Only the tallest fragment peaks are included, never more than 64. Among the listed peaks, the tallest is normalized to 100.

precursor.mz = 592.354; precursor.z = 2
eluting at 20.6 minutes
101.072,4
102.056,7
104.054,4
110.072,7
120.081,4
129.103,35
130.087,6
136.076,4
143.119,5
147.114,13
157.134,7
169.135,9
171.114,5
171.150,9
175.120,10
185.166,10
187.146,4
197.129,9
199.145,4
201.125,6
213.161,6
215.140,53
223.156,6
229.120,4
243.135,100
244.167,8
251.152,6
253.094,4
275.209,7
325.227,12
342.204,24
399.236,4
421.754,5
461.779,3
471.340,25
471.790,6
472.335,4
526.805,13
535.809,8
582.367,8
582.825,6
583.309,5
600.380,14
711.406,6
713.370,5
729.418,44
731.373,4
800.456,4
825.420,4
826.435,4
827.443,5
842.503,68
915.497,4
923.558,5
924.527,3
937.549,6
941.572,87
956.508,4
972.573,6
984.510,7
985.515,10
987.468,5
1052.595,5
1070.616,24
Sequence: IEVLEEPVKK
Conf.: firm, 99%
Mods: none
Formula: C54H94N12O17
Calculated monoisotopic mass: 1182.6860 Da
Matched intensity: 74%
Bonds covered: 8 of 9
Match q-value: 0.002
From protein: RNA-binding protein KhpB (khpB, A0A8S0W1S5)
Precursor neutral mass: 1182.693 Da
Peptide ends: one end was not made by the enzyme
Identified fragments: 102.056: immonium E, 129.103: y1-H2O, 130.087: y1-NH3, 147.114: y1, 169.135: internal-PV-CO, 185.166: internal-VL-CO, 197.129: internal-PV, 201.125: internal-EV-CO, 213.161: internal-VL, 215.140: a2, 229.120: internal-EV, 243.135: b2, 275.209: y2, 325.227: internal-PVK, 342.204: b3, 421.754: y7^2+, 526.805: y9-H2O^2+, 535.809: y9^2+, 582.367: y5-H2O, 600.380: y5, 711.406: y6-H2O, 713.370: b6, 729.418: y6, 842.503: y7, 923.558: y8-H2O, 941.572: y8, 1052.595: y9-H2O, 1070.616: y9

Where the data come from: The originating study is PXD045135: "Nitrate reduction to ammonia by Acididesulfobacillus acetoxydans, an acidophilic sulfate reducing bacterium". The sample originates from Acididesulfobacillus acetoxydans. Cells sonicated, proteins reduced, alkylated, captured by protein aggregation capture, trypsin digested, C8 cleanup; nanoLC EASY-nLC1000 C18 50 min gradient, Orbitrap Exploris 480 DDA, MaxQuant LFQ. The sample: strain: DSM 29876; material: cells; medium: anoxic basal medium with glycerol and yeast extract; time: mid-exponential phase; treatment: nitrate as electron acceptor (20 mM nitrate). The protein sample was treated with trypsin for digestion. Instrument = Orbitrap Exploris 480; fragmentation = HCD.